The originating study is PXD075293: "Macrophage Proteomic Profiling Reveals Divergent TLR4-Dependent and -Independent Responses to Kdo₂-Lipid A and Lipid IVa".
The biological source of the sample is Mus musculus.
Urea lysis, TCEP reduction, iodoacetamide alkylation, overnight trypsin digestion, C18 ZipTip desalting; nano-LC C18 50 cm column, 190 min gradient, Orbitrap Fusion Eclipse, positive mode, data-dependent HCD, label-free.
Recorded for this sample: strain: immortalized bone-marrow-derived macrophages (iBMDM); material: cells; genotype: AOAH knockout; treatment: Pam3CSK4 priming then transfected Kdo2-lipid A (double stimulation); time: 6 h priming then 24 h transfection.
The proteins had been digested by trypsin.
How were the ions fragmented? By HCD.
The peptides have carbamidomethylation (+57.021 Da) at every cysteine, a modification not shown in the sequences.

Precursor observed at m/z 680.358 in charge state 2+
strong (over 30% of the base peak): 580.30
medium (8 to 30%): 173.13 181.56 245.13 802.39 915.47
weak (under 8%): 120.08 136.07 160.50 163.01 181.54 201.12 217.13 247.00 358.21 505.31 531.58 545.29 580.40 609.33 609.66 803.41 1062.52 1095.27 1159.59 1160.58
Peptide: TVPFLEQCPIR (0.99)
Formula: C61H98N16O17S
Monoisotopic mass: 1358.7017 Da
Explained intensity: 69%
Cleavages seen: 5 of 10
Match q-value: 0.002
Protein match: Prolyl endopeptidase (Prep, Q9QUR6)
Residues: 50-60
Protein's organism: Mus musculus
Neutral mass: 1358.701 Da
What each peak is: immonium F (120.08), a2 (173.13), b2 (201.12), internal PF-CO (217.13), internal PF (245.13), internal PFL (358.21), y4 (545.29), y9 2+ (580.30), y6 (802.39), y7 (915.47), y8 (1062.52), y9 (1159.59)